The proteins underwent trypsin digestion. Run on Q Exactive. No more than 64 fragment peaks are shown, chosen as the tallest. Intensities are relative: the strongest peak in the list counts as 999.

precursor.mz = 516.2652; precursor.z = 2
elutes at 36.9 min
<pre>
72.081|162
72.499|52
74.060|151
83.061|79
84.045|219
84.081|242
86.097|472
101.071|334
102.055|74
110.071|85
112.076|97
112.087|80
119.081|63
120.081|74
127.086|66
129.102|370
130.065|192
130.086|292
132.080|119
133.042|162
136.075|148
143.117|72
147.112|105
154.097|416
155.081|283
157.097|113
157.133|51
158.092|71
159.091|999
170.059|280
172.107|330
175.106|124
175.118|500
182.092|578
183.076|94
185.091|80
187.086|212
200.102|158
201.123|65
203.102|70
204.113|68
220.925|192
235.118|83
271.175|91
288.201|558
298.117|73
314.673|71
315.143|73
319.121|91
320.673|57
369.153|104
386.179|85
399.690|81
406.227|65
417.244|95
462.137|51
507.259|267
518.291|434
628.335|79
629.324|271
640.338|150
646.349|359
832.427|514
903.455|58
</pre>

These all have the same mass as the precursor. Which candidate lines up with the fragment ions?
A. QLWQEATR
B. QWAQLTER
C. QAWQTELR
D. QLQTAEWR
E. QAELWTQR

Choice C (QAWQTELR).

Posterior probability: 99%
Peak identities: imm T (74.060), imm E-H2O (84.045), imm L/I (86.097), a(1) (101.071), imm E (102.055), imm R-NH3 (112.087), y(1)-NH3 (158.092), imm W (159.091), a(2) (172.107), y(1) (175.118), b(2)-H2O (182.092), b(2)-NH3 (183.076), b(2) (200.102), y(2)-NH3 (271.175), y(2) (288.201), y(5)-H2O^2 (314.673), internal-WQ (315.143), b(3)-NH3 (369.153), b(3) (386.179), y(3) (417.244), p-H2O^2 (507.259), y(4) (518.291), y(5)-H2O (628.335), y(5)-NH3 (629.324), y(5) (646.349), y(6) (832.427), y(7) (903.455)